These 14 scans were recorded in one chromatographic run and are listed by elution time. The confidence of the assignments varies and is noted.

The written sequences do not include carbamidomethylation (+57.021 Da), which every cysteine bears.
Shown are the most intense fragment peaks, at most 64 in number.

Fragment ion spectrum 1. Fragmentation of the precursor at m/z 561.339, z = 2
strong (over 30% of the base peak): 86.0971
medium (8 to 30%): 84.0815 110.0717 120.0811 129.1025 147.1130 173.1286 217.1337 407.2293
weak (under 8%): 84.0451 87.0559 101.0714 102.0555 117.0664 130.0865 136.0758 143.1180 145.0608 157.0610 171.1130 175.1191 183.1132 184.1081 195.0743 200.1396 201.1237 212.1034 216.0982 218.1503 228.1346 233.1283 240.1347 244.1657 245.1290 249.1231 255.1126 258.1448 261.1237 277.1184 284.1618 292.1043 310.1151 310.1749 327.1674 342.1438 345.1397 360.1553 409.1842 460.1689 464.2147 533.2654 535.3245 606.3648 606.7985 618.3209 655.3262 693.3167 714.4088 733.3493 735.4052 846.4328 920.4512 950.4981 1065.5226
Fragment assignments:
147.1130,y_1
218.1503,y_2
310.1151,b_3
409.1842,b_4
129.1025,y_1-H2O
130.0865,y_1-NH3
200.1396,y_2-H2O
201.1237,y_2-NH3
292.1043,b_3-H2O
145.0608,a_2
84.0815,Imm-K-NH3
86.0971,Imm-L/I
110.0717,Imm-H
Suggested sequence: GDHVIGIVIAK, 0.90
Bonds covered: 4 of 10
Order not fixed by the main ion series: G1-H3, I5-I9

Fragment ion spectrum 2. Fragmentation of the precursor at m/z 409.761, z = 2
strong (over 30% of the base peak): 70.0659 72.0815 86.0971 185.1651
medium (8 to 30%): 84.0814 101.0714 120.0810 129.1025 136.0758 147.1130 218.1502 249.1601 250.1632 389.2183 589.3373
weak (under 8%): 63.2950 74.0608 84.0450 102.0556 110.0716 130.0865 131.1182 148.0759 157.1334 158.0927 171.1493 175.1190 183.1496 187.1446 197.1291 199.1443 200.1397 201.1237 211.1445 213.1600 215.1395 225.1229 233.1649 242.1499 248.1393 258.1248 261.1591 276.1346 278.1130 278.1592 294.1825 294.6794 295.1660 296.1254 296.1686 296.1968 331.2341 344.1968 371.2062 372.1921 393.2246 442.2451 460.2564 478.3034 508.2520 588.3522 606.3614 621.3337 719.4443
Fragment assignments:
147.1130,y_1
218.1502,y_2
331.2341,y_3
478.3034,y_4
606.3614,y_5
719.4443,y_6
213.1600,b_2
129.1025,y_1-H2O
130.0865,y_1-NH3
200.1397,y_2-H2O
201.1237,y_2-NH3
589.3373,y_5-NH3
185.1651,a_2
233.1649,int. FL-CO
242.1499,int. LQ
248.1393,int. QF-CO
261.1591,int. FL
276.1346,int. QF
389.2183,int. LQF
460.2564,int. QFLA
72.0815,Imm-V
84.0450,Imm-Q-NH3
84.0814,Imm-K-NH3
86.0971,Imm-L/I
101.0714,Imm-Q
120.0810,Imm-F
Suggested sequence: VLQFLAK, 0.99
Bonds covered: 6 of 6
Order not fixed by the main ion series: none

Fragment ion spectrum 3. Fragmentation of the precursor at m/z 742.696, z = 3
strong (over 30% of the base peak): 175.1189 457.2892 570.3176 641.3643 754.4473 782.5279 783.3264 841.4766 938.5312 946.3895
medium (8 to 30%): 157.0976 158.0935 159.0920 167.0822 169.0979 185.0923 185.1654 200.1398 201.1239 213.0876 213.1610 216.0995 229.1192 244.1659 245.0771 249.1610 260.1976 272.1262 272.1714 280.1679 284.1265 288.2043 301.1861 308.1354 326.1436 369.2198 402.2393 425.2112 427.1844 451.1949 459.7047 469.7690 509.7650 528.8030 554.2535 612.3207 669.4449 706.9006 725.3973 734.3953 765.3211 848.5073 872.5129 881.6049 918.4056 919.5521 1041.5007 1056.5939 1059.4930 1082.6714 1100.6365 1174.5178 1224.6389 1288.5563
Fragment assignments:
244.1659,y_2
301.1861,y_3
402.2393,y_4
570.3176,y_6
641.3643,y_7
754.4473,y_8
841.4766,y_9
938.5312,y_10
469.7690,y_10++
326.1436,b_3
425.2112,b_4
554.2535,b_5
783.3264,b_7
946.3895,b_8
1059.4930,b_9
1174.5178,b_10
1288.5563,b_11
369.2198,y_8-NH3++
308.1354,b_3-H2O
765.3211,b_7-H2O
157.0976,int. PS-CO
167.0822,int. PS-H2O
169.0979,int. AP
185.0923,int. PS
201.1239,int. SL
229.1192,int. VE
Suggested sequence: TSHVENDYIDNPSLAPATGPK, 0.99
Bonds covered: 15 of 20
Order not fixed by the main ion series: T1-H3, N6-D7, P16-A17, P20-K21

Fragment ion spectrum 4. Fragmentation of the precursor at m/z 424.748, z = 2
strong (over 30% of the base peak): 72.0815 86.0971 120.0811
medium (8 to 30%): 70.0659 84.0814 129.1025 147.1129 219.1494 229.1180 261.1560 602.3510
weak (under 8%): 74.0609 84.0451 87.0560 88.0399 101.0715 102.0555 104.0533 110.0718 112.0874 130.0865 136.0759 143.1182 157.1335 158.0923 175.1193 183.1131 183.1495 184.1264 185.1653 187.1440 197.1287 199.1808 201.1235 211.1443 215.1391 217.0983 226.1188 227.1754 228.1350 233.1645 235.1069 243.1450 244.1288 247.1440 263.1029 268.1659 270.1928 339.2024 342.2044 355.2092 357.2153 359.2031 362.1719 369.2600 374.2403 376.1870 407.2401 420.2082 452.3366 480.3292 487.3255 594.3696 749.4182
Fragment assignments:
147.1129,y_1
261.1560,y_2
374.2403,y_3
487.3255,y_4
602.3510,y_5
749.4182,y_6
247.1440,b_2
362.1719,b_3
129.1025,y_1-H2O
130.0865,y_1-NH3
243.1450,y_2-H2O
244.1288,y_2-NH3
357.2153,y_3-NH3
219.1494,a_2
199.1808,int. LL-CO
201.1235,int. DL-CO
227.1754,int. LL
228.1350,int. LN
229.1180,int. DL
235.1069,int. FD-CO
263.1029,int. FD
342.2044,int. DLL
376.1870,int. FDL
72.0815,Imm-V
84.0814,Imm-K-NH3
86.0971,Imm-L/I
87.0560,Imm-N
88.0399,Imm-D
120.0811,Imm-F
Suggested sequence: VFDLLNK, 0.99
Bonds covered: 6 of 6
Order not fixed by the main ion series: none

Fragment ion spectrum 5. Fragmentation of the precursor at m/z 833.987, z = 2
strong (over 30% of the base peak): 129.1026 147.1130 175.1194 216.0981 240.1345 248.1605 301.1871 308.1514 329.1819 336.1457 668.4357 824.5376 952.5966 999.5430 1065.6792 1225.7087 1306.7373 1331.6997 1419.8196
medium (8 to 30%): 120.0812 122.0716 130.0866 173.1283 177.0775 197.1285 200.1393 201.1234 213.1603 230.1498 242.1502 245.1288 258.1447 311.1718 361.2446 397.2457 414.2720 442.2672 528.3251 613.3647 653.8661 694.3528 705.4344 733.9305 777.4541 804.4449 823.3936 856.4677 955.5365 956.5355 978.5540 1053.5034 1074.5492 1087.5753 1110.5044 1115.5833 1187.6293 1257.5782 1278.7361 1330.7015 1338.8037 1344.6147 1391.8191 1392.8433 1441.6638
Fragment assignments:
147.1130,y_1
248.1605,y_2
361.2446,y_3
668.4357,y_6
824.5376,y_7
952.5966,y_8
1065.6792,y_9
1225.7087,y_10
613.3647,y_10++
1338.8037,y_11
733.9305,y_13++
777.4541,y_14++
201.1234,b_2
258.1447,b_3
329.1819,b_4
442.2672,b_5
999.5430,b_9
1306.7373,b_12
653.8661,b_12++
1419.8196,b_13
129.1026,y_1-H2O
130.0866,y_1-NH3
1391.8191,y_12-H2O
240.1345,b_3-H2O
311.1718,b_4-H2O
173.1283,a_2
230.1498,a_3
301.1871,a_4
414.2720,a_5
1278.7361,a_12
216.0981,int. SGA
242.1502,int. LQ
Suggested sequence: LSGALCLQRPPLITK, 0.99
Bonds covered: 12 of 14
Order not fixed by the main ion series: P10-L12
Looks chimeric with: NLPSFGTEEPAYSTR [z=2] - y_1 175.1194, y_6 694.3528, y_7 823.3936, y_10 1110.5044, y_11 1257.5782, y_12 1344.6147, y_13 1441.6638

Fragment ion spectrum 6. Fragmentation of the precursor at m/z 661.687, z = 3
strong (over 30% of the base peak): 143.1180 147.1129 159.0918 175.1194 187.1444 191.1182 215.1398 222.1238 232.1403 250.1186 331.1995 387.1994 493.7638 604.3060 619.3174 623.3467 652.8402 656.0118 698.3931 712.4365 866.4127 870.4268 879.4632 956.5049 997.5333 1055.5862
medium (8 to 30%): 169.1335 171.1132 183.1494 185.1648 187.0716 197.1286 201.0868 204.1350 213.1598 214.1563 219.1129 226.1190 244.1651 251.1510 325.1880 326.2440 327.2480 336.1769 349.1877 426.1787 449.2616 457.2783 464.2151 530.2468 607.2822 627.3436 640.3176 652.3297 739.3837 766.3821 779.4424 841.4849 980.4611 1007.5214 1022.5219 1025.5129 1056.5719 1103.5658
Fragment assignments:
387.1994,y_3
493.7638,y_8++
627.3436,b_5
997.5333,b_9
640.3176,y_5-NH3
739.3837,y_6-NH3
870.4268,y_7-NH3
656.0118,prec-NH3+++
Suggested sequence: REVLEALGEVMVNRPRD, 0.90
Bonds covered: 3 of 16
Order not fixed by the main ion series: R1-E5, A6-E9, V10-R14, P15-D17

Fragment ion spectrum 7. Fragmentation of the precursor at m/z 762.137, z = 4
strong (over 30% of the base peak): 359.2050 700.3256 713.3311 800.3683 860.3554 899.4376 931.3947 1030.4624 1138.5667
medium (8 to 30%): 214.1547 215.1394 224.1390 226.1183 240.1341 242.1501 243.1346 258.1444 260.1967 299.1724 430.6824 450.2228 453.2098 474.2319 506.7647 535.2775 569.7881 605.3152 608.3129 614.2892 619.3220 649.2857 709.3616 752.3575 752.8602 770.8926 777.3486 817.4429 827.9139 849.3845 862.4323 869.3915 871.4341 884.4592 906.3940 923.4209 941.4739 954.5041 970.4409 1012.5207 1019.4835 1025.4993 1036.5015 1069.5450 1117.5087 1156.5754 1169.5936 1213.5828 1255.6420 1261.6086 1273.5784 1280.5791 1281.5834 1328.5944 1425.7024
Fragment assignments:
817.4429,y_7
954.5041,y_8
1169.5936,y_10
770.8926,y_14++
827.9139,y_15++
884.4592,y_16++
923.4209,b_9
1036.5015,b_10
258.1444,y_2-NH3
777.3486,b_8-NH3
906.3940,b_9-NH3
453.2098,b_9-H2O++
1019.4835,b_10-NH3
1261.6086,b_12-NH3
Suggested sequence: QGSLHVGDEILEINGTNVTNHSVDQLQK, 0.90
Bonds covered: 8 of 27
Order not fixed by the main ion series: Q1-E9, L11-E12, G15-V18, T19-N20, S22-K28

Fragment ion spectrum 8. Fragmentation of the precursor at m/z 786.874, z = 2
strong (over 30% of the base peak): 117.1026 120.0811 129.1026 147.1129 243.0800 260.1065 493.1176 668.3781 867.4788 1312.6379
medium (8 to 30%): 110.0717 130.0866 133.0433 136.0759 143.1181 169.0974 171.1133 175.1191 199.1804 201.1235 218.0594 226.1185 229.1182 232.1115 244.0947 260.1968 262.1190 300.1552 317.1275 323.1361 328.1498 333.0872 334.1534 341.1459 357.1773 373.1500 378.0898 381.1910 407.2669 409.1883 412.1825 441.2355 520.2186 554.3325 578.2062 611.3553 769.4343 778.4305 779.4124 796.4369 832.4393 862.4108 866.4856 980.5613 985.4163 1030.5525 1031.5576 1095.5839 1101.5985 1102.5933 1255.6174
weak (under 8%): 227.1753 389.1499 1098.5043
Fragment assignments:
147.1129,y_1
832.4393,y_8
341.1459,b_3
412.1825,b_4
129.1026,y_1-H2O
130.0866,y_1-NH3
323.1361,b_3-H2O
Suggested sequence: (pyro)-QTQAAEELGEVTEGK, 0.65
Looks chimeric with: GADILAYPPVVAGGNR [z=2] - y_1 175.1191, b_3 244.0947, b_4 357.1773, y_8 769.4343, y_9 866.4856

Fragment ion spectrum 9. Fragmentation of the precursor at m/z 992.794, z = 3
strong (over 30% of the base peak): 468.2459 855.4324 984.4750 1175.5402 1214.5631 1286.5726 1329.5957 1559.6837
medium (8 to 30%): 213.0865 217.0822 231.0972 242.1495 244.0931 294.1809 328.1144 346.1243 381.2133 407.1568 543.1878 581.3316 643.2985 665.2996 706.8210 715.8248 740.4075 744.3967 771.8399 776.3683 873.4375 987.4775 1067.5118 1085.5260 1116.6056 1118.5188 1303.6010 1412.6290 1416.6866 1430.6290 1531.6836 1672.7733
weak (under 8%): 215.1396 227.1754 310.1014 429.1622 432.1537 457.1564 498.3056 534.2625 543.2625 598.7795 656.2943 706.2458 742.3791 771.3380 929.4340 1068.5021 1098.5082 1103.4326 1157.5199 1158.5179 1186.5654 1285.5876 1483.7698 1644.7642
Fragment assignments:
294.1809,y_2
381.2133,y_3
468.2459,y_4
581.3316,y_5
744.3967,y_6
873.4375,y_7
987.4775,y_8
1118.5188,y_9
1175.5402,y_10
1303.6010,y_11
1416.6866,y_12
227.1754,b_2
498.3056,b_4
740.4075,b_6
855.4324,b_7
984.4750,b_8
1085.5260,b_9
543.2625,b_9++
1214.5631,b_10
1329.5957,b_11
665.2996,b_11++
1430.6290,b_12
715.8248,b_12++
1559.6837,b_13
1672.7733,b_14
929.4340,b_16++
1157.5199,y_10-H2O
1158.5179,y_10-NH3
1285.5876,y_11-H2O
1286.5726,y_11-NH3
643.2985,y_11-H2O++
1067.5118,b_9-H2O
1068.5021,b_9-NH3
534.2625,b_9-H2O++
598.7795,b_10-H2O++
656.2943,b_11-H2O++
1412.6290,b_12-H2O
706.8210,b_12-H2O++
771.3380,b_13-H2O++
771.8399,b_13-NH3++
1186.5654,a_10
1531.6836,a_13
1644.7642,a_14
213.0865,int. ET-H2O
217.0822,int. DT
231.0972,int. ET
242.1495,int. LQ
244.0931,int. QD
328.1144,int. DET-H2O
346.1243,int. DET
407.1568,int. NEY
432.1537,int. GMNE
Suggested sequence: LLDRNQDETEDTELQGMNEYLSSFK via the M+1 peak, 0.90
Bonds covered: 20 of 24
Order not fixed by the main ion series: D3-R4, N5-Q6, F24-K25

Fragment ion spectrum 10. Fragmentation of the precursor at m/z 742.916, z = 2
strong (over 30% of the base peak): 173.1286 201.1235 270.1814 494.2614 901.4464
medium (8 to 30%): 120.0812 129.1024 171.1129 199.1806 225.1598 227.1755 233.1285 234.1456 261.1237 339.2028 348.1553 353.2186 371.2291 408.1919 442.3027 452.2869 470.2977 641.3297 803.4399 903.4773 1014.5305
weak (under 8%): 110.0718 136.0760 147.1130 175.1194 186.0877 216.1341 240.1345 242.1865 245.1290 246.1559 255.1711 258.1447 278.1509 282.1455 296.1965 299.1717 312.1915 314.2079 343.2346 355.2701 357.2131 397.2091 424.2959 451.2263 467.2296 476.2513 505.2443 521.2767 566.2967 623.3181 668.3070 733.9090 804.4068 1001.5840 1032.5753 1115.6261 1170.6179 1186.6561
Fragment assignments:
147.1130,y_1
234.1456,y_2
397.2091,y_3
494.2614,y_4
641.3297,y_5
901.4464,y_7
451.2263,y_7++
1014.5305,y_8
1170.6179,y_10
201.1235,b_2
314.2079,b_3
371.2291,b_4
470.2977,b_5
129.1024,y_1-H2O
216.1341,y_2-H2O
476.2513,y_4-H2O
623.3181,y_5-H2O
296.1965,b_3-H2O
353.2186,b_4-H2O
452.2869,b_5-H2O
173.1286,a_2
343.2346,a_4
442.3027,a_5
171.1129,int. IG
199.1806,int. II-CO
227.1755,int. II
233.1285,int. PY-CO
245.1290,int. FP
261.1237,int. PY
270.1814,int. IGV
348.1553,int. PYS
408.1919,int. PYF
505.2443,int. PYFP
521.2767,int. IPYF
668.3070,int. PYFPY
120.0812,Imm-F
136.0760,Imm-Y
Suggested sequence: SIIGVIPYFPYSK via the M+1 peak, 0.90
Bonds covered: 10 of 12
Order not fixed by the main ion series: S1-I2, P7-Y8

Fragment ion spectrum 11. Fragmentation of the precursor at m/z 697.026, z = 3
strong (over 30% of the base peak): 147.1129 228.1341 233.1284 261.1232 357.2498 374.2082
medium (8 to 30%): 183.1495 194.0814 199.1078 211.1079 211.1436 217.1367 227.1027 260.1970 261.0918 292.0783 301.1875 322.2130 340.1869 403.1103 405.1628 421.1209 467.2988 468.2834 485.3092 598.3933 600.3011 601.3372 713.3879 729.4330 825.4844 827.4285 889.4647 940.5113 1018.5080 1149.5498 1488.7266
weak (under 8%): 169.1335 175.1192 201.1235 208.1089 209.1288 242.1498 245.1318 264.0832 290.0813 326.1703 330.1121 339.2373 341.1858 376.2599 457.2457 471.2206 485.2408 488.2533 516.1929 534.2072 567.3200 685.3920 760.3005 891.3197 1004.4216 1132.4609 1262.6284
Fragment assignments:
147.1129,y_1
260.1970,y_2
357.2498,y_3
485.3092,y_4
598.3933,y_5
729.4330,y_6
889.4647,y_7
1018.5080,y_8
1149.5498,y_9
1262.6284,y_10
1488.7266,y_12
228.1341,b_2
488.2533,b_4
601.3372,b_5
827.4285,b_7
940.5113,b_8
339.2373,y_3-H2O
467.2988,y_4-H2O
468.2834,y_4-NH3
211.1079,b_2-NH3
471.2206,b_4-NH3
183.1495,int. LP-CO
199.1078,int. PE-CO
211.1436,int. LP
217.1367,int. LM-CO
227.1027,int. PE
233.1284,int. PY-CO
242.1498,int. LQ
245.1318,int. LM
261.0918,int. ME
261.1232,int. PY
264.0832,int. CM-CO
290.0813,int. EC
292.0783,int. CM
340.1869,int. LPE
374.2082,int. PYL
403.1103,int. MEC-H2O
405.1628,int. CML
421.1209,int. MEC
534.2072,int. LMEC
600.3011,int. PYLPE
713.3879,int. PYLPEL
760.3005,int. PELMEC
Suggested sequence: VQPYLPELMECMLQPLK, 0.99
Bonds covered: 13 of 16
Order not fixed by the main ion series: V1-Q2, P3-Y4, P6-E7

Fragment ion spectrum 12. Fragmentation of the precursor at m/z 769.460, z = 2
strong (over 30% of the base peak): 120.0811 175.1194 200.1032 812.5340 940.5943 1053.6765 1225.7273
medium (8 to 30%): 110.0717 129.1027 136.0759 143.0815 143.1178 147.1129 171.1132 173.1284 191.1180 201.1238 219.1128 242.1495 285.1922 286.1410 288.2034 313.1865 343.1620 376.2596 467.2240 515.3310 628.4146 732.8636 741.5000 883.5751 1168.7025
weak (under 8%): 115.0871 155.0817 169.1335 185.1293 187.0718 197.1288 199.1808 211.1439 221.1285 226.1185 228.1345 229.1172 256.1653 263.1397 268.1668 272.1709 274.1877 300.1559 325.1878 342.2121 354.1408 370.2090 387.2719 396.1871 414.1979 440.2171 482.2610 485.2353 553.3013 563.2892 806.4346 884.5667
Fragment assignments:
175.1194,y_1
274.1877,y_2
387.2719,y_3
515.3310,y_4
628.4146,y_5
741.5000,y_6
812.5340,y_7
883.5751,y_8
940.5943,y_9
1053.6765,y_10
1168.7025,y_11
1225.7273,y_12
143.0815,b_2
200.1032,b_3
313.1865,b_4
370.2090,b_5
485.2353,b_6
467.2240,b_6-H2O
115.0871,a_2
285.1922,a_4
342.2121,a_5
143.1178,int. GL-CO
171.1132,int. GL
185.1293,int. AL
201.1238,int. DL-CO
228.1345,int. GLG
229.1172,int. DL
242.1495,int. LQ
256.1653,int. AAL
286.1410,int. LGD
343.1620,int. GLGD
Suggested sequence: AAGLGDLGAALLQLVR, 0.99
Bonds covered: 14 of 15
Order not fixed by the main ion series: none

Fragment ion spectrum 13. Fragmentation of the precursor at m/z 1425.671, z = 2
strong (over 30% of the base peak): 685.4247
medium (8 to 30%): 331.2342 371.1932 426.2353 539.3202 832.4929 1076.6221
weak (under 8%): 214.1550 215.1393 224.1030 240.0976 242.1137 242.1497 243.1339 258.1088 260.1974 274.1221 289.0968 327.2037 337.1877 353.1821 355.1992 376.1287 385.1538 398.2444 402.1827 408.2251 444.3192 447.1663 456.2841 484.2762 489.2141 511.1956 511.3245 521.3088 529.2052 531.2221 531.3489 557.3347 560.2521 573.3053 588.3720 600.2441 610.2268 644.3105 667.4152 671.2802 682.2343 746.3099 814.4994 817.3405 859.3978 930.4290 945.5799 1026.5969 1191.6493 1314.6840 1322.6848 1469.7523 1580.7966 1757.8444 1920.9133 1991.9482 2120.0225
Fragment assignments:
260.1974,y_2
331.2342,y_3
444.3192,y_4
531.3489,y_5
588.3720,y_6
685.4247,y_7
832.4929,y_8
945.5799,y_9
1076.6221,y_10
1191.6493,y_11
1322.6848,y_12
1469.7523,y_13
1757.8444,y_15
1920.9133,y_16
1991.9482,y_17
2120.0225,y_19
243.1339,b_2
371.1932,b_3
484.2762,b_4
644.3105,b_5
859.3978,b_8
930.4290,b_9
667.4152,y_7-H2O
1580.7966,y_14-NH3
353.1821,b_3-H2O
215.1393,a_2
456.2841,a_4
214.1550,int. QL-CO
224.1030,int. PGS-H2O
240.0976,int. EQ-H2O
242.1137,int. PGS
242.1497,int. QL
258.1088,int. EQ
274.1221,int. LC
289.0968,int. CQ
355.1992,int. PGSI
376.1287,int. CSGA
402.1827,int. QLC
426.2353,int. PGSIA
489.2141,int. QLCS
531.2221,int. EQLC
539.3202,int. PGSIAL
Suggested sequence: IEQLCSGAAYCQFMDMLFPGSIALK, 0.99
Bonds covered: 20 of 24
Order not fixed by the main ion series: I1-E2, G7-A8, C11-Q12, L24-K25

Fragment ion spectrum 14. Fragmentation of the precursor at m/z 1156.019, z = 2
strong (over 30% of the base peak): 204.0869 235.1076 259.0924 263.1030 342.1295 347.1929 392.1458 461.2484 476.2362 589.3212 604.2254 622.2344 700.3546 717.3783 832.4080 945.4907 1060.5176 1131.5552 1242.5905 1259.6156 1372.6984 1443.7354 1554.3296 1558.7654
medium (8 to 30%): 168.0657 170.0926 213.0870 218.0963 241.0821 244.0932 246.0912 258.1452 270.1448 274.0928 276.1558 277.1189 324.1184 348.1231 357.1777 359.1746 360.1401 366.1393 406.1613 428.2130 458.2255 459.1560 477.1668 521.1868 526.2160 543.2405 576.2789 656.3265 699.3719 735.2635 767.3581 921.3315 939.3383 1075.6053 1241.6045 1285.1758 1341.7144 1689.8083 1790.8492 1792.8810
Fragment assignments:
276.1558,y_2
347.1929,y_3
476.2362,y_4
589.3212,y_5
717.3783,y_6
832.4080,y_7
945.4907,y_8
1060.5176,y_9
1131.5552,y_10
1259.6156,y_11
1372.6984,y_12
1443.7354,y_13
1558.7654,y_14
1689.8083,y_15
1790.8492,y_16
263.1030,b_2
392.1458,b_3
521.1868,b_4
622.2344,b_5
939.3383,b_8
258.1452,y_2-H2O
458.2255,y_4-H2O
699.3719,y_6-H2O
700.3546,y_6-NH3
1241.6045,y_11-H2O
1242.5905,y_11-NH3
604.2254,b_5-H2O
735.2635,b_6-H2O
921.3315,b_8-H2O
235.1076,a_2
241.0821,int. EE-H2O
244.0932,int. DQ
259.0924,int. EE
277.1189,int. FE
342.1295,int. EET-H2O
348.1231,int. TMD
357.1777,int. IDQ
360.1401,int. EET
406.1613,int. FEE
428.2130,int. DALQ
477.1668,int. ETMD
Suggested sequence: DFEETMDALQADIDQLEAEK, 0.99
Bonds covered: 17 of 19
Order not fixed by the main ion series: D1-F2, E19-K20

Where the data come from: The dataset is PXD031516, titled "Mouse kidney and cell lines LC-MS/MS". The sample is from Mus musculus. Proteolysis: trypsin. Precursor fragmentation: HCD.